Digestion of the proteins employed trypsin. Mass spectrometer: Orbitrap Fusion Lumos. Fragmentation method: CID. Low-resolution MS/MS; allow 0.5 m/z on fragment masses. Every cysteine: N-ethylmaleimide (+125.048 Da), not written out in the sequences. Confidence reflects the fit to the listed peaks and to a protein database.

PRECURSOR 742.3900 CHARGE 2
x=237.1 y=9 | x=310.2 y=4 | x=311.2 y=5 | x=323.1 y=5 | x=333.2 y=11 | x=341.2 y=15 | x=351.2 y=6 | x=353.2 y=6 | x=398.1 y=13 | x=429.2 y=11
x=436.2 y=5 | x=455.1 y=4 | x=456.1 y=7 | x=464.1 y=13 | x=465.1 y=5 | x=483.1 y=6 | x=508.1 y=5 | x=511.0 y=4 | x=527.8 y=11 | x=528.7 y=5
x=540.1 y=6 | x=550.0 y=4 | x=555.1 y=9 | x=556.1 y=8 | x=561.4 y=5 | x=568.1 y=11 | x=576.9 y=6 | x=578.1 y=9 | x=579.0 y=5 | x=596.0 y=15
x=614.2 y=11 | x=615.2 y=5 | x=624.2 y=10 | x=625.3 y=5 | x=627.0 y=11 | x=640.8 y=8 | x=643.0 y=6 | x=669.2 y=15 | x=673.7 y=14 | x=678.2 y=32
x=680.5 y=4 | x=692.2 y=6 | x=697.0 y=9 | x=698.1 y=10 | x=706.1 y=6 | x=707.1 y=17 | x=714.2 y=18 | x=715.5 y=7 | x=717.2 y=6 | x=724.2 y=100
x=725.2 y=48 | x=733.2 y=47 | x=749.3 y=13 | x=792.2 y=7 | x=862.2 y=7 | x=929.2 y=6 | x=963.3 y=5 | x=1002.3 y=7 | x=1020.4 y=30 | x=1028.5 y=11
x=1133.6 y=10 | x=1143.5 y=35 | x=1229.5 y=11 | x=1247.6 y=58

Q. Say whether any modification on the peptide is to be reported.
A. The answer is no.

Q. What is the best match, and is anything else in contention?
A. HVNIGTIGHVDHGK - 0.99

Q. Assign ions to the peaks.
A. 237.1 is b2, 333.2 is b3-H2O, 341.2 is y3, 351.2 is b3, 436.2 is a4, 456.1 is y4, 464.1 is b4, 465.1 is b4 M+1, 555.1 is y5, 624.2 is y12^2, 640.8 is b12^2, 673.7 is y13^2, 692.2 is y6, 733.2 is precursor-H2O^2, 749.3 is y7, 1020.4 is y10, 1028.5 is b10, 1133.6 is y11, 1143.5 is b11, 1229.5 is y12-H2O, 1247.6 is y12